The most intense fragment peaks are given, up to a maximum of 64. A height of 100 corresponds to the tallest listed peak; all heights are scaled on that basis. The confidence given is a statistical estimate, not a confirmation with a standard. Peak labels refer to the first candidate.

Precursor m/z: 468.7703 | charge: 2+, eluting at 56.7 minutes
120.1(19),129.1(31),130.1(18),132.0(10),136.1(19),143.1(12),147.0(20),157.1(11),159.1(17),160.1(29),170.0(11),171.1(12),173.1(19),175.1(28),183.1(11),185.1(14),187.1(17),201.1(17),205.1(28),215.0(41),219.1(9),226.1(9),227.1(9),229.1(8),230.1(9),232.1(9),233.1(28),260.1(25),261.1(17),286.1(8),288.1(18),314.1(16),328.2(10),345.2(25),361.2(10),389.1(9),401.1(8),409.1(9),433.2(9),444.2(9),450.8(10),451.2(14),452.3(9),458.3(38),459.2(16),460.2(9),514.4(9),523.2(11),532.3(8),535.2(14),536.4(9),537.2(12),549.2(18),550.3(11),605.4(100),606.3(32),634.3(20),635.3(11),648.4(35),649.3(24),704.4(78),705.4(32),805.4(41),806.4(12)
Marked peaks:
m/z 175.1: y1 +R
m/z 232.1: y2 +G
m/z 345.2: y3 +L
m/z 458.3: y4 +L
m/z 605.4: y5 +F
m/z 704.4: y6 +V
m/z 805.4: y7 +T
m/z 233.1: b2 +MT
m/z 157.1: y1-H2O
m/z 328.2: y3-NH3
m/z 215.0: b2-H2O
m/z 314.1: b3-H2O
m/z 205.1: a2
m/z 120.1: imm. F
m/z 459.2: y4 isotope
m/z 606.3: y5 isotope
m/z 806.4: y7 isotope
Best candidate: MTVFLLGR, confident, 99%
Modified residues: none; Monoisotopic mass: 935.5263 Da; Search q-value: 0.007; Precursor neutral mass: 935.526 Da

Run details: The peptides come from proteins digested with trypsin. Instrument used: Orbitrap Fusion. Fragment m/z values are accurate only to about 0.5.